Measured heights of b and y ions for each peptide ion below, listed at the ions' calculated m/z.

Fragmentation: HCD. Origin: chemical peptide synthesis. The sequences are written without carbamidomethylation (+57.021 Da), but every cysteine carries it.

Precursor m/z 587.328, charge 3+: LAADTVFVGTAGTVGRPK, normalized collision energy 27
147.113;1 y1
185.128;37 b2
244.166;3 y2
256.166;5 b3
357.716;1 y7^2
371.193;4 b4
393.235;1 y8^2
457.288;5 y4
472.270;4 y10^2
521.804;3 y11^2
556.357;2 y5
571.309;2 b6
595.338;18 y12^2
644.872;11 y13^2
657.404;3 y6
695.396;17 y14^2
714.426;11 y7
718.377;2 b7
752.910;23 y15^2
785.463;6 y8
788.428;100 y16^2
817.445;1 b8
823.947;40 y17^2
886.510;3 y9
943.532;15 y10
1042.600;4 y11
1189.669;4 y12

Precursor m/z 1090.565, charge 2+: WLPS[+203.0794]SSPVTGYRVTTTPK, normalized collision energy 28
147.113;1 y1
244.166;32 y2
300.171;22 b2
345.213;3 y3
660.370;2 y12^2
817.415;3 b13^2
940.984;100 y16^2
997.526;3 y17^2
1022.563;3 y9
1123.611;2 y10
1319.732;12 y12
1734.870;2 b14
1880.960;8 y16

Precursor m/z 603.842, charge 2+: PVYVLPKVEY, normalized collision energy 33
182.081;11 y1
197.128;86 b2
311.124;2 y2
360.192;54 b3
410.192;4 y3
459.260;29 b4
538.287;8 y4
572.344;12 b5
635.340;100 y5
669.397;2 b6
748.424;24 y6
847.492;7 y7
896.560;1 b8
1010.556;17 y8
1025.603;1 b9
1109.624;3 y9

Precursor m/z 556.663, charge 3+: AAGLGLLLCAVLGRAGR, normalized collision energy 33
143.081;10 b2
175.119;4 y1
200.103;17 b3
313.187;2 b4
480.264;12 y9^2
536.806;22 y10^2
593.348;35 y11^2
629.384;2 y6
649.890;19 y12^2
678.401;100 y13^2
734.943;9 y14^2
763.453;49 y15^2
798.972;6 y16^2
799.490;6 y8

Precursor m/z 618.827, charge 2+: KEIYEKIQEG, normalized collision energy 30
205.082;15 y2
258.145;39 b2
333.140;37 y3
371.229;74 b3
446.225;13 y4
452.761;4 b7^2
490.258;7 y8^2
516.790;26 b8^2
534.292;50 b4
574.320;57 y5
581.311;26 b9^2
663.335;57 b5
703.362;43 y6
791.430;35 b6
866.425;91 y7
904.514;59 b7
979.509;100 y8
1032.572;22 b8
1108.552;65 y9

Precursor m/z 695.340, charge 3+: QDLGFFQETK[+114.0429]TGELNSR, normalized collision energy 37
175.119;9 y1
244.093;21 b2
262.151;6 y2
357.177;7 b3
376.194;13 y3
414.198;4 b4
489.278;32 y4
560.291;3 y9^2
561.267;4 b5
618.321;12 y5
675.342;71 y6
776.390;100 y7
1018.528;23 y8
1119.575;27 y9
1248.618;21 y10
1376.676;5 y11
1523.745;2 y12

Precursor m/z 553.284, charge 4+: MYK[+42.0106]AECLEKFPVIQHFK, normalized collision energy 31
147.113;22 y1
294.181;34 y2
295.111;9 b2
336.695;20 y5^2
431.240;45 y3
434.756;34 y7^2
465.217;29 b3
508.290;5 y8^2
515.946;6 y12^3
536.254;7 b4
559.299;35 y4
582.640;8 y14^3
639.341;33 y15^3
665.296;7 b5
671.812;31 b10^2
672.383;100 y5
693.401;23 y11^2
693.696;17 y16^3
771.451;18 y6
773.416;28 y12^2
837.937;19 y13^2
868.504;89 y7
873.456;39 y14^2
1015.572;27 y8
1067.454;23 b8

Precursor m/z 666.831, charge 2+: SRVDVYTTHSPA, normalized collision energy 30
187.108;64 y2
244.140;1 b2
274.140;22 y3
411.199;7 y4
458.236;9 b4
512.246;2 y5
530.265;41 b9^2
557.304;4 b5
573.781;100 b10^2
613.294;5 y6
622.307;9 b11^2
720.367;5 b6
776.357;1 y7
821.415;6 b7
875.426;1 y8
922.463;26 b8
1059.522;16 b9
1146.554;25 b10